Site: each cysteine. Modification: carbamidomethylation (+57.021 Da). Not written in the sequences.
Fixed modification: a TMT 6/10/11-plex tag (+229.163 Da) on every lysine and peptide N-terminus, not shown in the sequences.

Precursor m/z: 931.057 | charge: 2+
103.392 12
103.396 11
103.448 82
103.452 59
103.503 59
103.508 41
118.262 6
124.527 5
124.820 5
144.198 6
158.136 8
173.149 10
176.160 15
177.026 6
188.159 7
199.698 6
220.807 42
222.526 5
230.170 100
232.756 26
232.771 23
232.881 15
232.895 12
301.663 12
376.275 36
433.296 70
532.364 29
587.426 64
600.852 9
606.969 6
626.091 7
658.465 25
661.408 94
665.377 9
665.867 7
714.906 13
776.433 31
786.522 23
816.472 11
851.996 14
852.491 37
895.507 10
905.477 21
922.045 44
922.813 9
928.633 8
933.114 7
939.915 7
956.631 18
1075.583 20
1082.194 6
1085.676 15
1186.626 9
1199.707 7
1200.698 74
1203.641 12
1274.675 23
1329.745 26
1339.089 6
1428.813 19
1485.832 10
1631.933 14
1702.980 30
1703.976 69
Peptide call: KAQGIEDEVGK
ID confidence: near certain
Modified residues: only the fixed ones
Elemental formula: C73[13C]12H144N17[15N]3O25
Intensity explained: 53%
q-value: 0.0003
Protein match: Carboxymuconolactone decarboxylase (DQK91_16445, A0A6P1ZD54)
Species: Oceanidesulfovibrio marinus
Precursor neutral mass: 1860.099 Da
What each peak is: 230.17 (whole tag), 376.28 (y1), 433.30 (y2), 532.36 (y3), 587.43 (b1), 600.85 (b7^2), 658.47 (b2), 661.41 (y4), 665.38 (b8^2), 714.91 (b9^2), 776.43 (y5), 786.52 (b3), 905.48 (y6), 922.05 (p-18^2), 928.63 (a5), 956.63 (b5), 1075.58 (y8), 1085.68 (b6), 1186.63 (y9-17), 1200.70 (b7), 1203.64 (y9), 1274.68 (y10), 1329.75 (b8), 1428.81 (b9), 1485.83 (b10)

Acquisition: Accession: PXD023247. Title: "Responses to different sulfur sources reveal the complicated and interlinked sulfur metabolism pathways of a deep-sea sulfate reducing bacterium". Material from Oceanidesulfovibrio marinus was analysed. Recorded for this sample: run type: fraction series; strain: CS1; material: cells. Protease used: trypsin. Peptides were fragmented with HCD and the spectra were recorded on Q Exactive Plus.